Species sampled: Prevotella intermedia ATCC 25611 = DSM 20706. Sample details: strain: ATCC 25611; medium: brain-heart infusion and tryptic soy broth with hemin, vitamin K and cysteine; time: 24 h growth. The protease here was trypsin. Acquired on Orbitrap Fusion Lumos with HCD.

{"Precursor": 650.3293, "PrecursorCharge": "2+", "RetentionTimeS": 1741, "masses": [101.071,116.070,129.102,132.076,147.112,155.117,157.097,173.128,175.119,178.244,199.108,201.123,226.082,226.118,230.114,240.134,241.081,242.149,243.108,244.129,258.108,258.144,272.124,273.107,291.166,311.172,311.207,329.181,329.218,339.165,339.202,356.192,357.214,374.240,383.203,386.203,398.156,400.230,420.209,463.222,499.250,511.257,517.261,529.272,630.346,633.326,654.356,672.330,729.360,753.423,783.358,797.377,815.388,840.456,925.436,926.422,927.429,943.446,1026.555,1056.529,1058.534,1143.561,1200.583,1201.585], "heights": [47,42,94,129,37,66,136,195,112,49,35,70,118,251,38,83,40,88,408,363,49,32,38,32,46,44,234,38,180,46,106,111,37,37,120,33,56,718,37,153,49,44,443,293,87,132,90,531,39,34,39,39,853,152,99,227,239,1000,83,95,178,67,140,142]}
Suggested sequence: VGSIQE[Methyl]E[Methyl]EPQR
Est. probability: 0.90
PTMs: methylation on E6 and methylation on E7; Formula: C54H90N16O21; Calculated monoisotopic mass: 1298.6466 Da; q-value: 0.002; Stretches of unproven order: P9-Q10
Marked peaks: 943.45 is y7; 815.39 is y6; 400.23 is y3; 672.33 is y5; 244.13 is b3; 529.27 is y4; 226.12 is b3-18; 927.43 is y7-17 M+1; 926.42 is y7-17; 173.13 is internal SI-28; 329.22 is a4; 463.22 is y7-18^2+; 1201.59 is y10 M+1; 1200.58 is y10; 157.10 is b2; 383.20 is y3-17; 175.12 is y1; 339.20 is b4-18; 925.44 is y7-18; 1056.53 is y8; 129.10 is a2; 242.15 is internal IQ; 240.13 is internal GSI-18; 201.12 is internal SI; 1143.56 is y9; 101.07 is immonium Q; 511.26 is y4-18; 311.17 is internal SIQ-18; 797.38 is y6-18; 329.18 is internal SIQ; 272.12 is internal QE[Methyl]; 357.21 is b4; 386.20 is internal GSIQ; 273.11 is internal E[Methyl]E; 258.14 is internal GSI